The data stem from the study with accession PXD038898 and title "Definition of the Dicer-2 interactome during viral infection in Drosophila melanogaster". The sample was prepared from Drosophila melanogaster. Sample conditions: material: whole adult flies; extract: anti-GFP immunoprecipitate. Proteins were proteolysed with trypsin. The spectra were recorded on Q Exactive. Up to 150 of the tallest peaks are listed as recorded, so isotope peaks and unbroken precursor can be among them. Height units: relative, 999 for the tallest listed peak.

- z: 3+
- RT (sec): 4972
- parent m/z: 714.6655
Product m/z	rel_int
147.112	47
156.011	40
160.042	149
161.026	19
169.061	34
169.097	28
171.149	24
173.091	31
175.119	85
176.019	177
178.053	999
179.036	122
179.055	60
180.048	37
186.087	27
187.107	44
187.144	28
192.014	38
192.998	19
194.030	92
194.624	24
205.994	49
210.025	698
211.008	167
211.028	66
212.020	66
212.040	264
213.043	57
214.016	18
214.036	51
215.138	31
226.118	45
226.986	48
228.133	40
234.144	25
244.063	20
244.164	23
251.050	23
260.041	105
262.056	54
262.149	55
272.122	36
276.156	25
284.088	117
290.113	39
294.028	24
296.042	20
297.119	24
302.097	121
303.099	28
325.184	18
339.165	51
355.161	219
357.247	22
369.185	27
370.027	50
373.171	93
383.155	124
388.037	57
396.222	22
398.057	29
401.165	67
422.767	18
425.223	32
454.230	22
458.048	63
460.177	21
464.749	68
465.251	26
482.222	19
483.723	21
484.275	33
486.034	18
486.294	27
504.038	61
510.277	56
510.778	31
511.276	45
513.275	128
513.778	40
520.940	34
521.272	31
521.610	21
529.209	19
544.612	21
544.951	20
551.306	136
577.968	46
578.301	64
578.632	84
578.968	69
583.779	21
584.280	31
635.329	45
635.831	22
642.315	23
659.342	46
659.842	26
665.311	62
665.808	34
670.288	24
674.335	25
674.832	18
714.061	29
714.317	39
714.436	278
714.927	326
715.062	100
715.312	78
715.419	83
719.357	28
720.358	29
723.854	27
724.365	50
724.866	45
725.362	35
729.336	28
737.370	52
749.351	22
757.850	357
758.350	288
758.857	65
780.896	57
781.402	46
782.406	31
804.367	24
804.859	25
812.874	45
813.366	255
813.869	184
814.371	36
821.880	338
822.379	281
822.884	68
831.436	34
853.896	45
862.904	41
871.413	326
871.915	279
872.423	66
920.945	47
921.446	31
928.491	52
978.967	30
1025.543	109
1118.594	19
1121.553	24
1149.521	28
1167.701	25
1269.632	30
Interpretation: EGDVVQGQYSLNDADGYRR, probability 0.99
Formula: C89H136N28O34
Theoretical neutral mass: 2140.9774 Da
Precursor error: -1.3 ppm
Matched intensity: 33%
Backbone bonds with an ion: 11 of 18
Protein's organism: Drosophila melanogaster
Neutral mass: 2140.975 Da
Order not shown by the fragments: E1-D3, S10-L11, N12-D13, A14-D15, G16-R18
Fragment ions:
- b2-H2O, 169.061
- y1, 175.119
- GDV internal, 272.122
- y4^2, 276.156
- b3-H2O, 284.088
- b3, 302.097
- b3 M+1, 303.099
- y6^2, 369.185
- a4, 373.171
- b4-H2O, 383.155
- b4, 401.165
- b5-H2O, 482.222
- y8^2, 483.723
- y4, 551.306
- y10^2, 583.779
- y10^2 M+1, 584.280
- y11^2, 665.311
- y11^2 M+1, 665.808
- y6-H2O, 719.357
- y12^2, 729.336
- y6, 737.370
- y13^2, 757.850
- y13^2 M+1, 758.350
- y13^2 M+2, 758.857
- y14-H2O^2, 812.874
- b8, 813.366
- b8 M+1, 814.371
- y14^2, 821.880
- y14^2 M+1, 822.379
- y14^2 M+2, 822.884
- y15-NH3^2, 862.904
- y15^2, 871.413
- y15^2 M+1, 871.915
- y15^2 M+2, 872.423
- y16^2, 920.945
- y16^2 M+1, 921.446
- y10-NH3, 1149.521